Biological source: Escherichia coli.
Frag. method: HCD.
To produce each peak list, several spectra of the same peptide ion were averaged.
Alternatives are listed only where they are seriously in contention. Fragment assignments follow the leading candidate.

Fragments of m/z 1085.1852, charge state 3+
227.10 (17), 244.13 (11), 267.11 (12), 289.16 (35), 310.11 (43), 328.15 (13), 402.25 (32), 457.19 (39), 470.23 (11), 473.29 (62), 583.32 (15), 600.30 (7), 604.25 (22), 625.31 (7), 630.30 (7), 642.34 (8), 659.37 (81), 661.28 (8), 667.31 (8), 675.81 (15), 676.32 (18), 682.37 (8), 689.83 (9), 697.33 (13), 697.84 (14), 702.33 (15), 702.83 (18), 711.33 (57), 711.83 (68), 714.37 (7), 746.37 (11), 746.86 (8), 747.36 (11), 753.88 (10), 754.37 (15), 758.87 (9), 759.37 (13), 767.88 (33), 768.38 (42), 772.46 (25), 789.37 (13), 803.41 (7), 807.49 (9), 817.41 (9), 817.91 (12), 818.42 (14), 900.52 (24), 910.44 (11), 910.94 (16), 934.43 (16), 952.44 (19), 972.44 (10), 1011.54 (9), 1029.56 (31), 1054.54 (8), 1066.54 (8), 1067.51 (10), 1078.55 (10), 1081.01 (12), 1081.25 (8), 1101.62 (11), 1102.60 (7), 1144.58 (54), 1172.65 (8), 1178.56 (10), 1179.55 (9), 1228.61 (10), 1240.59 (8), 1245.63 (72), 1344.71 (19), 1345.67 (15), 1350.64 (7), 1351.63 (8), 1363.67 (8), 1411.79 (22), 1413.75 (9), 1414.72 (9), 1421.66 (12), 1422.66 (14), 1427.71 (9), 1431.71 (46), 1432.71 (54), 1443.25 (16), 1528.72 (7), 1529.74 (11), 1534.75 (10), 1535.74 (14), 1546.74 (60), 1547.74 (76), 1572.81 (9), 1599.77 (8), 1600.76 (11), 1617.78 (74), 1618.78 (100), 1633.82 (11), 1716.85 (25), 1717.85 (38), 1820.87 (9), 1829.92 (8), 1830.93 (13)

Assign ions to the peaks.
m/z 244.13: int. TAA
m/z 267.11: b2
m/z 289.16: y2
m/z 328.15: int. PET
m/z 402.25: y3
m/z 470.23: int. PETAA
m/z 473.29: y4
m/z 583.32: int. PETAAL
m/z 642.34: y5-NH3
m/z 659.37: y5
m/z 900.52: y7
m/z 1011.54: y8-H2O
m/z 1029.56: y8
m/z 1144.58: y9
m/z 1228.61: y10-NH3
m/z 1245.63: y10
m/z 1431.71: y11
m/z 1432.71: y11 iso1
m/z 1528.72: y12-H2O
m/z 1529.74: y12-H2O iso1
m/z 1546.74: y12
m/z 1547.74: y12 iso1
m/z 1599.77: y13-H2O
m/z 1600.76: y13-NH3
m/z 1617.78: y13
m/z 1618.78: b14-H2O
m/z 1716.85: y14
m/z 1717.85: y14 iso1
m/z 1829.92: y15
m/z 1830.93: y15 iso1

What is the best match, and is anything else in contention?
EHFFGK[Methylthio]YPETAALVADWTDEQIWALNR - near certain, 99%